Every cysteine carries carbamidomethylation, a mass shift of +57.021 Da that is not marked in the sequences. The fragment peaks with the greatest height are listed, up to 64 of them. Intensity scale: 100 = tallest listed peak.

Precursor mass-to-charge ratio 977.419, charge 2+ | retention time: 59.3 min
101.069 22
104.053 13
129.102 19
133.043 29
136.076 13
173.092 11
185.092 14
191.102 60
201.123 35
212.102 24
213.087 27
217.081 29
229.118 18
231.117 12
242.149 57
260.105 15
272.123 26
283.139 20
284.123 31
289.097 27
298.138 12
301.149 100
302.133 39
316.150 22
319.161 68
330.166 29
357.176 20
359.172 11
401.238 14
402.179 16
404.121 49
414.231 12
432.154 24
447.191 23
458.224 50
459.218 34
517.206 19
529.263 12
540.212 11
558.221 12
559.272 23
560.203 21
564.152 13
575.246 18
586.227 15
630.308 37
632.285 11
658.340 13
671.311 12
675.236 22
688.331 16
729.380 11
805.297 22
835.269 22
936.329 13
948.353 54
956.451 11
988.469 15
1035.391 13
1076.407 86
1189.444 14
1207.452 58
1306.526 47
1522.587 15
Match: GDVCQDCIQMVTDIQTA, 99%
PTMs: only the fixed ones; Chemical formula: C77H128N22O31S3; Calculated mass: 1952.8278 Da; Bond coverage: 11 of 16; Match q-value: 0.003; Protein: Prosaposin (PSAP, P07602); Residues: 195-211; Taxon: Homo sapiens; Observed mass: 1952.823 Da; Stretches of unproven order: G1-V3, Q5-D6, T12-D13, T16-A17
Fragment assignments:
y2: 191.10
y3: 319.16
b3: 272.12
b4: 432.15
b6: 675.24
b7: 835.27
b8: 948.35
b9: 1076.41
b10: 1207.45
b11: 1306.53
b13: 1522.59
y2-H2O: 173.09
y3-H2O: 301.15
y3-NH3: 302.13
y4-H2O: 414.23
y5-H2O: 529.26
y6-H2O: 630.31
y7-H2O: 729.38
y9-H2O: 988.47
b10-H2O: 1189.44
internal-VT: 201.12
internal-TD: 217.08
internal-DI: 229.12
internal-MV: 231.12
internal-IQ: 242.15
internal-VC: 260.11
internal-CQ: 289.10
internal-VTD-H2O: 298.14
internal-VTD: 316.15
internal-TDI: 330.17
internal-DIQ: 357.18
internal-QMV: 359.17
internal-CIQ: 402.18
internal-CQD: 404.12
internal-MVTD: 447.19
internal-TDIQ: 458.22
internal-QDCI: 517.21
internal-CQDC: 564.15
Imm-M: 104.05
Imm-C(cam): 133.04

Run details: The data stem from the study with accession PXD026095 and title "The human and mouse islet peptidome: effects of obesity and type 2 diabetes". The study covers Homo sapiens and Mus musculus. Digestion protocol: none (no protease). The mass spectrometer was Q Exactive.